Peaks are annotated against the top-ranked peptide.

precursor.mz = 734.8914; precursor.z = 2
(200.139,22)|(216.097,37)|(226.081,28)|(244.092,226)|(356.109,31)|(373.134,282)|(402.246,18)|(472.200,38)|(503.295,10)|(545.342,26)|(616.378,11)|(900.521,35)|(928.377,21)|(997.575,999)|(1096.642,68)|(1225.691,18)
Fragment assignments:
m/z 216.097: a(2)+
m/z 226.081: b(2)-H2O+
m/z 244.092: b(2)+
m/z 356.109: b(3)-NH3+
m/z 373.134: b(3)+
m/z 402.246: y(4)+
m/z 472.200: b(4)+
m/z 503.295: y(5)+
m/z 616.378: y(6)+
m/z 900.521: y(10)+
m/z 997.575: y(11)+
m/z 1096.642: y(12)+
m/z 1225.691: y(13)+
Peptide call: NEEVPGGGIITGIGR
Match confidence: 99%
Calculated monoisotopic mass: 1467.7682 Da
Matched intensity: 96%
Bond coverage: 7 of 14
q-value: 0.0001
From protein: Methylcrotonoyl-CoA carboxylase beta chain, mitochondrial (MCCC2, Q9HCC0)
Location: 111-125
Stretches of unproven order: N1-E2, G6-I9, G12-R15

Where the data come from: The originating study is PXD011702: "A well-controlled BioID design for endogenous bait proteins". Source organism: Homo sapiens. Conditions of this sample: strain: HCT116; material: cells; treatment: doxorubicin and biotin; dose: doxorubicin 1 µM; biotin 50 µM; time: 24 h; medium: McCoy's 5A with dialyzed FBS; extract: streptavidin enrichment of biotinylated proteins. Proteins were digested with trypsin. The mass spectrometer was Q Exactive. Charge deconvolution was applied to those fragments whose charge was readable.